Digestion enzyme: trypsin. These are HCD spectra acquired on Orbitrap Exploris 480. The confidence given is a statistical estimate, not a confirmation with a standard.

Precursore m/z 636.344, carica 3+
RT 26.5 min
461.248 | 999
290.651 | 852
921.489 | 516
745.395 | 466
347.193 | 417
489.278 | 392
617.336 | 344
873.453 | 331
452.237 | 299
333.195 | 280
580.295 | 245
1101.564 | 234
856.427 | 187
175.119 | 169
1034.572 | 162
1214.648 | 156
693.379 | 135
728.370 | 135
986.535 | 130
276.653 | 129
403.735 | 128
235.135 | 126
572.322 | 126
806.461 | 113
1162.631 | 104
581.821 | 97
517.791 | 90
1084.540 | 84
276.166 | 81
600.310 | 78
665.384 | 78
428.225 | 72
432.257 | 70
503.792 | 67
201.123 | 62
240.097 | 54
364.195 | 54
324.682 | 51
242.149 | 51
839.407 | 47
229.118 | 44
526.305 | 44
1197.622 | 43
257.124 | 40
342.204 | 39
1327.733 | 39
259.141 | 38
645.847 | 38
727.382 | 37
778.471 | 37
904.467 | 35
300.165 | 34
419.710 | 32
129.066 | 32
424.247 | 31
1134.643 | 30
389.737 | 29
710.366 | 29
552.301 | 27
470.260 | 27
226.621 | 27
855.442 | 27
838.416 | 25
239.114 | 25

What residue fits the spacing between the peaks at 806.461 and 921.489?
Observed 115.028, residue mass 115.027, matched to aspartate (D).

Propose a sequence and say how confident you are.
RTGHQILDIQQQGGVTR
Assignment confidence: near certain
Close rivals: none close

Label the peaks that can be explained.
175.119: y1; 201.123: internal VT; 226.621: b4^2+; 229.118: internal LD; 242.149: internal QI; 257.124: internal QQ; 259.141: y2-17; 276.166: y2; 290.651: b5^2+; 300.165: y6-18^2+; 342.204: internal ILD; 347.193: b6^2+; 364.195: y7-18^2+; 403.735: b7^2+; 428.225: y8-18^2+; 432.257: y4; 452.237: b4; 461.248: b8^2+; 470.260: internal QILD; 489.278: y5; 517.791: b9^2+; 552.301: a5; 580.295: b5; 581.821: b10^2+; 600.310: y6-17; 617.336: y6; 645.847: b11^2+; 665.384: a6; 693.379: b6; 727.382: y7-18; 728.370: y7-17; 745.395: y7; 778.471: a7; 806.461: b7; 855.442: y8-18; 856.427: y8-17; 873.453: y8; 904.467: b8-17; 921.489: b8; 986.535: y9; 1034.572: b9; 1084.540: y10-17; 1101.564: y10; 1134.643: a10; 1162.631: b10; 1197.622: y11-17; 1214.648: y11; 1327.733: y12

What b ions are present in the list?
b4, b5, b6, b7, b8, b9, b10 and b11.

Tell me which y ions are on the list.
y1, y2, y4, y5, y6, y7, y8, y9, y10, y11 and y12.

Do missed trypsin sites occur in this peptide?
Missed cleavage count: 1; located after R1.